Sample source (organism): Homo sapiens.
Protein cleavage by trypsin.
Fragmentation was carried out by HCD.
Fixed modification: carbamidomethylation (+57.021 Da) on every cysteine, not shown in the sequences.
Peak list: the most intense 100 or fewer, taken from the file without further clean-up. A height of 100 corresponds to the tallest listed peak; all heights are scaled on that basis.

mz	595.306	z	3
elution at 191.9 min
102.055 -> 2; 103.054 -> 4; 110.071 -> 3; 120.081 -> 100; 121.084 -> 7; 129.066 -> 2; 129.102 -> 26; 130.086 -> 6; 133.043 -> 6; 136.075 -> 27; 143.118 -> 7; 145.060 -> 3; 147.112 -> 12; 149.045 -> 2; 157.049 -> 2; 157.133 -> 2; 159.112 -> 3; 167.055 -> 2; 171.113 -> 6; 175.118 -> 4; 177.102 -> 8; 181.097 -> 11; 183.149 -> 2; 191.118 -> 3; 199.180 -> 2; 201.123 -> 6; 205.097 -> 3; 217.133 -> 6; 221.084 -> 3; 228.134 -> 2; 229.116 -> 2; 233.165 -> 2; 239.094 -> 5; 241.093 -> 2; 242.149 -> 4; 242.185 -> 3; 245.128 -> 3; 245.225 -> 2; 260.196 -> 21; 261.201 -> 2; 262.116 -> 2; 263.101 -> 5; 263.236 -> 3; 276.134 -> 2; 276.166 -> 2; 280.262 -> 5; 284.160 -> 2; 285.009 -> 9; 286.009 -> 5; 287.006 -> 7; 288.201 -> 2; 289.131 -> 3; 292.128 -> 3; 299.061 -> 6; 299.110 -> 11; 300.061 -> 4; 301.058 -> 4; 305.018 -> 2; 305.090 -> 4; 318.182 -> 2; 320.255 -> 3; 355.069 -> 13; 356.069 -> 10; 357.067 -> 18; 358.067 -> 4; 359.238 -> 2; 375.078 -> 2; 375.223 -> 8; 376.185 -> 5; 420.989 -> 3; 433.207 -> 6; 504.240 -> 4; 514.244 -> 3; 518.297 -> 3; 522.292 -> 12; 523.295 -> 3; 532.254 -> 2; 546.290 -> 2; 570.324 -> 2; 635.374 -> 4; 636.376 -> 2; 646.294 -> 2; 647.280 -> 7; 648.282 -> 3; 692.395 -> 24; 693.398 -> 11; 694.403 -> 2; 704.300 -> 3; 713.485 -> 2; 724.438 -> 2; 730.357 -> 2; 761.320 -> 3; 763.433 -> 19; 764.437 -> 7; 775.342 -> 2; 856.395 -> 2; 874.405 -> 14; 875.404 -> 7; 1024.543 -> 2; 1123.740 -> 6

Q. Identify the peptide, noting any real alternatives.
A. SGCKVDLGGFAGLFDLK - 99%

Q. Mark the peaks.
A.
120.081  immonium F
129.102  y1-H2O
692.395  y6
260.196  y2
763.433  y7
874.405  b9
147.112  y1
522.292  y4
693.398  y6 M+1
177.102  internal GF-CO
375.223  y3
121.084  immonium F M+1
647.280  b6
875.404  b9 M+1
143.118  internal LG-CO
764.437  y7 M+1
171.113  internal LG
130.086  y1-NH3
201.123  internal DL-CO
433.207  internal GLFD
133.043  immonium C(cam)
263.101  internal FD
376.185  internal LFD
635.374  y5
305.090  b3
242.149  internal AGL
514.244  b5-H2O
523.295  y4 M+1
242.185  y2-H2O
145.060  b2
648.282  b6 M+1
205.097  internal GF
289.131  internal CK
261.201  y2 M+1
229.116  internal DL
276.134  internal GFA
856.395  b9-H2O
532.254  b5
694.403  y6 M+2
1024.543  y10
636.376  y5 M+1
318.182  internal GLF
228.134  internal LGG
262.116  internal GGF
129.066  internal AG

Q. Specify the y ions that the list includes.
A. y1, y2, y3, y4, y5, y6, y7 and y10.

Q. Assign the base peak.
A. That peak, m/z 120.081, is immonium F: the immonium ion of phenylalanine.

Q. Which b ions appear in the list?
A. b2, b3, b5, b6 and b9.